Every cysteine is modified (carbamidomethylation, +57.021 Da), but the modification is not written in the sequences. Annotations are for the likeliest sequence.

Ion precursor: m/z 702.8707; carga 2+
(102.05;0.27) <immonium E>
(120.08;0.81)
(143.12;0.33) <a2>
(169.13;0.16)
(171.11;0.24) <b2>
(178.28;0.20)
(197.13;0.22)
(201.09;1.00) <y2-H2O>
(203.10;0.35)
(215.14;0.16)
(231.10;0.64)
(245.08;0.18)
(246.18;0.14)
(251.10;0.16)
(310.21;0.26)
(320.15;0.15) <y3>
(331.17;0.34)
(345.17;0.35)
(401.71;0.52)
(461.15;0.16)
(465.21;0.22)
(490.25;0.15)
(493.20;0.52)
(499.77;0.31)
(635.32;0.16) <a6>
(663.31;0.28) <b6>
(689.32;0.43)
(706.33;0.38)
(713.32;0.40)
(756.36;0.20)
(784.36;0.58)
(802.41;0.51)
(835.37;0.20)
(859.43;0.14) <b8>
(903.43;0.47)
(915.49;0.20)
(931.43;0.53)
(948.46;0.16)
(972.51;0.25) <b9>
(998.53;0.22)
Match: VAPEEHPVLLTEA
Probability correct: 85%
Not ruled out: anything else [15%]
Modified residues: none | Molecular formula: C63H101N15O21 | Theoretical neutral mass: 1403.7296 Da | Precursor error: -2.0 ppm | Matched intensity: 22% | Neutral mass: 1403.727 Da

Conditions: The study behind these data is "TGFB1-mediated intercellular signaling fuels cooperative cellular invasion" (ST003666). Origin (species): Homo sapiens. Experimental condition: material: conditioned medium; strain: follower subpopulation. Proteins were digested with trypsin. Tandem mass spectra were obtained on Thermo Orbitrap Fusion Lumos Tribrid by means of HCD fragmentation.